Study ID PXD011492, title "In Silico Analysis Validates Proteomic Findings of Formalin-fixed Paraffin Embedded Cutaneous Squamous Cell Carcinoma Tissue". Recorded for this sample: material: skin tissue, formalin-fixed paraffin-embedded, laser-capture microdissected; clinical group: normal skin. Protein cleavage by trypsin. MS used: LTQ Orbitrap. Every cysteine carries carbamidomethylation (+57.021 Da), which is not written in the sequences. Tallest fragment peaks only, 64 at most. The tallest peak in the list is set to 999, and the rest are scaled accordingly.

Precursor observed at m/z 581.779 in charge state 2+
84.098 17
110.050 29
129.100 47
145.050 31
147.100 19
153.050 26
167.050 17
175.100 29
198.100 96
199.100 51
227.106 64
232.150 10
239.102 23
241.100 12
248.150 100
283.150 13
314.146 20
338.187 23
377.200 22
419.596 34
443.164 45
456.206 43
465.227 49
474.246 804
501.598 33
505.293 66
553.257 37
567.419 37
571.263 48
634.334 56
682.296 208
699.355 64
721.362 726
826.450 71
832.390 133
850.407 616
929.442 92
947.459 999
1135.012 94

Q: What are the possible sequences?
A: GSAPESEKETK - confident, 99%

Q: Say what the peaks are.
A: 129.100 (y1-18), 377.200 (y3), 465.227 (y8-18(2+)), 505.293 (y4), 571.263 (PESEK internal), 634.334 (y5), 721.362 (y6), 832.390 (y7-18), 850.407 (y7), 929.442 (y8-18), 947.459 (y8)